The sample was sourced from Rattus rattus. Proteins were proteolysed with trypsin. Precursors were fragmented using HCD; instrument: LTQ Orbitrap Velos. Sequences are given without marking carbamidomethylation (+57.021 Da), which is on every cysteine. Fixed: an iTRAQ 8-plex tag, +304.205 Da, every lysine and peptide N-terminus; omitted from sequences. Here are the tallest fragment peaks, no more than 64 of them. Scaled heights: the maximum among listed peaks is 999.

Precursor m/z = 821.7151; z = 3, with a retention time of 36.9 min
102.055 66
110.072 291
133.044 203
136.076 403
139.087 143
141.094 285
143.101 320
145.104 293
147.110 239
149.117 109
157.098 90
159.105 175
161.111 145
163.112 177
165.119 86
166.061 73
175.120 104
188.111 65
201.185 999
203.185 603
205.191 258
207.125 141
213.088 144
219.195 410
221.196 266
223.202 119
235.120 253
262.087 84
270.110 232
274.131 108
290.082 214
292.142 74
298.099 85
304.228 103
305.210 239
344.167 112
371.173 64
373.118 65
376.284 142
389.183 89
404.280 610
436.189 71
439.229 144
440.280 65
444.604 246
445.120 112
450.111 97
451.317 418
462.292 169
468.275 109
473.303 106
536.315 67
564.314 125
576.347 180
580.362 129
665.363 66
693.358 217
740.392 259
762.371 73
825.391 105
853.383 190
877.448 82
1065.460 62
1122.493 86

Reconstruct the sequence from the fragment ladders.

The precursor's neutral mass is 2462.123 Da, given m/z 821.7151 and charge 3+.

y ladder (C-terminus first), start = water + proton (19.018):
y1 451.317: +432.299 = K(+304.21)
y2 580.362: +129.045 = E
y3 740.392: +160.030 = C(+57.02)
y4 877.448: +137.056 = H
Between the last y ion and the whole peptide (MH+): 1585.68 = a gap that this step does not resolve

From a start of one proton (1.007), the b ions read from the N-terminal end:
b1 404.280: +403.273 = V with the terminal +304.21
b2 564.314: +160.034 = C(+57.02)
b3 693.358: +129.044 = E
b4 853.383: +160.025 = C(+57.02)
b6 1065.460: +212.077 = a gap consistent with D + P
b7 1122.493: +57.033 = G

Between the cleavages of b 1122.493 and y 877.448, by the precursor mass: 464.20 = a gap that this step does not resolve

So far the sequence reads VCEC(212.077 Da)G(464.20 Da)HCEK, with masses in place of the unread parts.

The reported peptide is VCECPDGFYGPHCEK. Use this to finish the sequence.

Gap 212.077 -> PD (212.080)
Gap 464.20 -> FYGP (464.206)
Whole peptide: calculated 2462.128 Da, measured 2462.123.

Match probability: 99%
Identified fragments: {"y1": 451.317, "y2": 580.362, "y3": 740.392, "y4": 877.448, "y4++": 439.229, "b1": 404.280, "b2": 564.314, "b3": 693.358, "b4": 853.383, "b6": 1065.460, "b7": 1122.493, "a1": 376.284, "a2": 536.315, "a3": 665.363, "a4": 825.391, "internal-PDG": 270.110, "internal-GPH": 292.142, "internal-CPD": 373.118, "internal-CEC": 450.111, "imm E": 102.055, "imm H": 110.072, "imm C(cam)": 133.044, "imm Y": 136.076, "tag ion": 305.210}